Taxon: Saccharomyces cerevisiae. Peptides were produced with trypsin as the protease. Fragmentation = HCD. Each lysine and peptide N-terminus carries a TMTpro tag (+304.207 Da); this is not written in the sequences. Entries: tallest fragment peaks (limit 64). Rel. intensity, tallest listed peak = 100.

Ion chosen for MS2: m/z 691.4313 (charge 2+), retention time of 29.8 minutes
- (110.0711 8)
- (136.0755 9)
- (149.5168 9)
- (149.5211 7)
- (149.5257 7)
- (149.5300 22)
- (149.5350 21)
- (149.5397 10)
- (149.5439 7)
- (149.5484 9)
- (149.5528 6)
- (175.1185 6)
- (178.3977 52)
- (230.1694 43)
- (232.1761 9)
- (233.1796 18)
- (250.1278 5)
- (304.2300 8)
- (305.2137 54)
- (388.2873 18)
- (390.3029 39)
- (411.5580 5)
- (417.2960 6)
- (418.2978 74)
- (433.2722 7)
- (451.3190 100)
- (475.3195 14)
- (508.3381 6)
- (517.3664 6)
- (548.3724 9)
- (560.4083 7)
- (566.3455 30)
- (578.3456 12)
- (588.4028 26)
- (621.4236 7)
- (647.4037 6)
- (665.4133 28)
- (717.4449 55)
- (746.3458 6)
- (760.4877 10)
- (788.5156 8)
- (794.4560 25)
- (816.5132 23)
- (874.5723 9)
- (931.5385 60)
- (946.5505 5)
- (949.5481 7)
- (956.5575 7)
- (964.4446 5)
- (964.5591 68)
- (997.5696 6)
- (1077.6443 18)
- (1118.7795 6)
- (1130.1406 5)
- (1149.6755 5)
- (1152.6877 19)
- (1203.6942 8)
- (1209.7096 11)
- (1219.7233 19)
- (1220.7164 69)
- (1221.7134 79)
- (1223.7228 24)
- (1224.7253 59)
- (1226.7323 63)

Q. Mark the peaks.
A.
305.2137	whole tag
390.3029	a1
418.2978	b1
451.3190	y1
475.3195	b2
560.4083	a3
566.3455	y2
588.4028	b3
647.4037	y3-H2O
665.4133	y3
717.4449	b4
788.5156	a5
794.4560	y4
816.5132	b5
931.5385	b6
946.5505	y6-H2O
964.5591	y6

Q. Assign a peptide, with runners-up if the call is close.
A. IGLEVDK, 99%